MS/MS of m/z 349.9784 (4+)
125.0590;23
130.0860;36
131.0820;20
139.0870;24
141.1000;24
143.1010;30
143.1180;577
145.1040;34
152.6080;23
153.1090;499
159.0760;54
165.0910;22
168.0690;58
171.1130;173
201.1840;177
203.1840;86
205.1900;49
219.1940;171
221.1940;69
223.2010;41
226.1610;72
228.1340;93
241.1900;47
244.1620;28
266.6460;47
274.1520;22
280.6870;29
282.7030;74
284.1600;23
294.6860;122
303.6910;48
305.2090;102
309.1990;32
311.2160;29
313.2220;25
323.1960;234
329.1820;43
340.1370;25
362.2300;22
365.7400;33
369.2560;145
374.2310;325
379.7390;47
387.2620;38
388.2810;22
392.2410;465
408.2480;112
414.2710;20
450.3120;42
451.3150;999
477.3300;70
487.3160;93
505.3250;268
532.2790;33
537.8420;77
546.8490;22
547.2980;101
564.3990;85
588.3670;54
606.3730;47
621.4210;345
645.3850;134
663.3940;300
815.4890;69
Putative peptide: (+304.21)-SLTGLGLK(+304.21) (confidence 99%)
Molecular formula: C49[13C]14H113N15[15N]2O17; Calculated mass: 1395.8911 Da; Explained intensity: 57%; Bond coverage: 7 of 7; From protein: Large ribosomal subunit protein bL12c (rpl12, A0T0C0); Location: 82-89; Taxon: Phaeodactylum tricornutum; Order taken from the database: none
Marked peaks:
125.0590;23 [?]
130.0860;36 [?]
131.0820;20 [int. TG-28]
139.0870;24 [?]
141.1000;24 [?]
143.1010;30 [?]
143.1180;577 [int. GL-28]
145.1040;34 [?]
152.6080;23 [?]
153.1090;499 [?]
159.0760;54 [int. TG]
165.0910;22 [?]
168.0690;58 [?]
171.1130;173 [int. GL]
201.1840;177 [?]
203.1840;86 [?]
205.1900;49 [?]
219.1940;171 [?]
221.1940;69 [?]
223.2010;41 [?]
226.1610;72 [y_1^2]
228.1340;93 [int. GLG]
241.1900;47 [?]
244.1620;28 [?]
266.6460;47 [?]
274.1520;22 [?]
280.6870;29 [?]
282.7030;74 [y_2^2]
284.1600;23 [?]
294.6860;122 [?]
303.6910;48 [?]
305.2090;102 [intact tag]
309.1990;32 [?]
311.2160;29 [y_3^2]
313.2220;25 [?]
323.1960;234 [?]
329.1820;43 [int. TGLG]
340.1370;25 [?]
362.2300;22 [?]
365.7400;33 [?]
369.2560;145 [?]
374.2310;325 [?]
379.7390;47 [?]
387.2620;38 [?]
388.2810;22 [?]
392.2410;465 [b_1]
408.2480;112 [?]
414.2710;20 [?]
450.3120;42 [?]
451.3150;999 [y_1]
477.3300;70 [a_2]
487.3160;93 [b_2-18]
505.3250;268 [b_2]
532.2790;33 [?]
537.8420;77 [?]
546.8490;22 [?]
547.2980;101 [?]
564.3990;85 [y_2]
588.3670;54 [b_3-18]
606.3730;47 [b_3]
621.4210;345 [y_3]
645.3850;134 [b_4-18]
663.3940;300 [b_4]
815.4890;69 [b_6-18]

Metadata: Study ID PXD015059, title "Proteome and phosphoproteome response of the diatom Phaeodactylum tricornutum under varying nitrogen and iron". This one is from Phaeodactylum tricornutum. The digesting enzyme was trypsin. MS/MS acquired on LTQ Orbitrap Velos.